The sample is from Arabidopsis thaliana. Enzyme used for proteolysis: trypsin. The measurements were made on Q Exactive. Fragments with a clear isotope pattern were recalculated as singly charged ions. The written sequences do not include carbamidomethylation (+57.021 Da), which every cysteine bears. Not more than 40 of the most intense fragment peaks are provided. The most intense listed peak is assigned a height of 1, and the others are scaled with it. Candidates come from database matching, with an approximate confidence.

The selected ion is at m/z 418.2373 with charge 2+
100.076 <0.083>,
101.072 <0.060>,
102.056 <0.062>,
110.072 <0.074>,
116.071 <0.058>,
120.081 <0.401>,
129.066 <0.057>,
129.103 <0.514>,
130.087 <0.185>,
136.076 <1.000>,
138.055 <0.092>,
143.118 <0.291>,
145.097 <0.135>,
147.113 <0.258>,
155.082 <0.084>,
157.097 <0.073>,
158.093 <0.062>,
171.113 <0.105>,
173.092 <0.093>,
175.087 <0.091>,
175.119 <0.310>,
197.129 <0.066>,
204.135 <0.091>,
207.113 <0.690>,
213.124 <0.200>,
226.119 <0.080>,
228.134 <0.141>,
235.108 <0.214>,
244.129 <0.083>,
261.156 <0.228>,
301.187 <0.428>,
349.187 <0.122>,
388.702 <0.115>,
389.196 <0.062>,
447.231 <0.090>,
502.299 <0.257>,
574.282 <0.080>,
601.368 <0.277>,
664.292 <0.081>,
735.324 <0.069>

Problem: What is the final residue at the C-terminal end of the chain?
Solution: Lysine (K)

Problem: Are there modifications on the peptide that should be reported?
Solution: None to report.

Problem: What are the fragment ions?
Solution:
* 147.113 = y1 +K
* 261.156 = y2 +N
* 502.299 = y5 +GAL
* 601.368 = y6 +V
* 301.187 = y6^2
* 235.108 = b2 +AY
* 129.103 = y1-H2O
* 130.087 = y1-NH3
* 244.129 = y2-NH3
* 207.113 = a2
* 101.072 = int GA-CO
* 129.066 = int GA
* 157.097 = int VG
* 228.134 = int LN
* 136.076 = immonium Y

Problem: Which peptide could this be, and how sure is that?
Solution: AYVGALNK
Confidence in the match: 95%
Runners-up: -

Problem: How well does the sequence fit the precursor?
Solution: Computed m/z 418.2373, giving +0.1 ppm error.

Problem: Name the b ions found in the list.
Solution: b2.